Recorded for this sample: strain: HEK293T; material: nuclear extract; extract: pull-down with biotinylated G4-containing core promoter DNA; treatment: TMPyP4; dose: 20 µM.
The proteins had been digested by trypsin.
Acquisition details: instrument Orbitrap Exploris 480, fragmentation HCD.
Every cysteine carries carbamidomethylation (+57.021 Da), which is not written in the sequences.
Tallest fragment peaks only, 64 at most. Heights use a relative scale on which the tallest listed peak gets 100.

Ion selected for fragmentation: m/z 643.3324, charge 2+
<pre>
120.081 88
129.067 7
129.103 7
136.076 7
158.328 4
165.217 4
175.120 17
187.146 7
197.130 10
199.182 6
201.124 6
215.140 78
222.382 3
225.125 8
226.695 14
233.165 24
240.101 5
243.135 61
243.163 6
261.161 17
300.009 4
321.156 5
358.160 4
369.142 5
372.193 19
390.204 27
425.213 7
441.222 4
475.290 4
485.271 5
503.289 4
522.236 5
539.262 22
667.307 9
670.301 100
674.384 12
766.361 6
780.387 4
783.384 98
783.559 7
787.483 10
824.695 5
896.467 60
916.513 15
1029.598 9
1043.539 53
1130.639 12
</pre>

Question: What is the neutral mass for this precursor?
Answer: 1284.650 Da, where the mass equals 2 times (m/z − 1.00728).

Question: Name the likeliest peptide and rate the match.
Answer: ELFLIMNSYR (99%)

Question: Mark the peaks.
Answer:
175.12	y_1
425.21	y_3
539.26	y_4
670.30	y_5
783.38	y_6
896.47	y_7
1043.54	y_8
243.14	b_2
390.20	b_3
503.29	b_4
321.16	y_2-NH3
522.24	y_4-NH3
766.36	y_6-NH3
225.13	b_2-H2O
372.19	b_3-H2O
215.14	a_2
475.29	a_4
233.17	internal-LF-CO
261.16	internal-LF
120.08	Imm-F
136.08	Imm-Y

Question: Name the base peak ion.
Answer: m/z 670.301 is labelled y_5, which refers to the last 5 residues (MNSYR), charge 1+.

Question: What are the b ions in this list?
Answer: b2, b3 and b4.